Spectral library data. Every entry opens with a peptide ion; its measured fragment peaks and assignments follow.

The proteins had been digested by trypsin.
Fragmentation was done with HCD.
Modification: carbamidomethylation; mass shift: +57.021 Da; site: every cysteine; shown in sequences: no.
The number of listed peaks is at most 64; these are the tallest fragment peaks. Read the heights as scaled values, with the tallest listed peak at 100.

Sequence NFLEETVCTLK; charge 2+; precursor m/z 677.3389
(102.055 25) "E immonium"; (103.054 4); (110.071 11);
(120.081 100) "F immonium"; (127.086 7); (129.102 30) "y1-18";
(130.065 11); (130.086 12) "y1-17"; (132.081 9);
(133.043 4) "C(cam) immonium"; (133.086 14); (136.075 26);
(147.113 22) "y1"; (158.092 4); (159.091 49);
(163.086 36); (170.060 10); (173.128 8);
(175.086 5); (175.119 10); (187.144 4);
(191.081 39); (197.128 5); (200.139 4);
(201.123 8); (213.086 4); (215.139 31);
(218.149 13); (227.082 5); (231.096 4);
(233.164 16); (234.123 7) "a2"; (241.081 4);
(243.133 16); (244.073 4); (244.108 10) "b2-18";
(249.159 7); (259.093 6); (259.143 20);
(260.196 7) "y2"; (261.159 6); (262.085 4);
(270.181 7); (277.154 12); (287.139 5);
(304.165 12); (312.154 4); (327.133 5);
(331.234 6); (342.128 5); (343.176 4);
(361.244 9) "y3"; (395.186 4); (416.182 4);
(440.216 9); (494.299 6); (521.274 17) "y4";
(620.343 8) "y5"; (657.359 4); (721.391 10) "y6";
(770.438 4); (850.430 11) "y7"; (926.531 4);
(979.473 11) "y8"
Confidence in the match: very high, 99%

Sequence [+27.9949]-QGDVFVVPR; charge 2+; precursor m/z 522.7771
(74.061 5); (84.045 17) "Q-17 immonium"; (84.081 26);
(86.097 100); (87.056 4); (88.040 5) "D immonium";
(96.953 5); (101.071 8) "Q immonium"; (102.055 7);
(110.071 15); (112.087 4) "R-17 immonium"; (115.087 8);
(116.071 3); (120.081 33) "F immonium"; (127.087 10);
(129.066 6) "a1"; (129.102 21); (130.065 3);
(130.086 8); (136.075 16); (141.102 4);
(143.118 9); (147.112 11); (155.081 5);
(157.060 7) "b1"; (157.097 4); (157.133 8);
(158.092 5) "y1-17"; (159.092 5); (159.112 5);
(169.097 3); (171.113 4); (171.149 7);
(173.128 3); (175.119 18) "y1"; (183.112 3);
(183.149 4); (185.091 4); (185.128 4);
(187.108 3); (197.128 4); (199.144 2);
(199.180 6); (201.123 5); (232.139 3);
(247.143 3); (255.145 5) "y2-17"; (260.196 3);
(272.172 7) "y2"; (292.131 3); (301.060 3);
(311.099 4) "b3-18"; (314.170 3); (329.108 6) "b3";
(369.176 4); (371.238 4) "y3"; (389.182 3);
(418.203 3); (470.309 4) "y4"; (488.253 2);
(506.273 3); (617.376 7) "y5"; (763.470 4);
(847.461 3)
Confidence in the match: high, 90%